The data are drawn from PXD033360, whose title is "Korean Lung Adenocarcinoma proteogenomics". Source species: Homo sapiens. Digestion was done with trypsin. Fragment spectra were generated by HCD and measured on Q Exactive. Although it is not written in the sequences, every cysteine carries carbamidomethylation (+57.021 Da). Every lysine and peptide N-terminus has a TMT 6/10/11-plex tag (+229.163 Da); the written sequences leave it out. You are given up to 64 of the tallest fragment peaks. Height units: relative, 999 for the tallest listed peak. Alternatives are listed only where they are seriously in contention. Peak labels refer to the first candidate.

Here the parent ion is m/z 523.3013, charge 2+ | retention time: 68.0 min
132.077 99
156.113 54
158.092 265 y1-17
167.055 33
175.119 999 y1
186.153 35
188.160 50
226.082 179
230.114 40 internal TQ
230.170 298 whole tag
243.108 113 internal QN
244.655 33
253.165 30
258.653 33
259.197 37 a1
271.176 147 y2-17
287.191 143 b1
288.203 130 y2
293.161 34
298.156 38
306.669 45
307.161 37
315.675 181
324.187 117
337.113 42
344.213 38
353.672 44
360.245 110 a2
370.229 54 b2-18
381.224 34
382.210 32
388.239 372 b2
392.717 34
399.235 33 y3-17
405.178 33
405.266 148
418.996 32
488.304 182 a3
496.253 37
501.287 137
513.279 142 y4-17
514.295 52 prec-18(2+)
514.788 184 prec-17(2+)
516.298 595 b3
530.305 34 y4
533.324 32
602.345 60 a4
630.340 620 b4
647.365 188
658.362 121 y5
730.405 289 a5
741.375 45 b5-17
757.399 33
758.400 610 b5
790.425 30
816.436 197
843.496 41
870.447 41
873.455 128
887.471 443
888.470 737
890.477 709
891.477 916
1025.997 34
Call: GTQNQLR 99%
Mass error: +0.1 ppm | Intensity explained: 52% | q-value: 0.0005 | Protein match: Zinc finger RNA-binding protein (ZFR, Q96KR1) | Residues: 377-383 | Observed mass: 1044.588 Da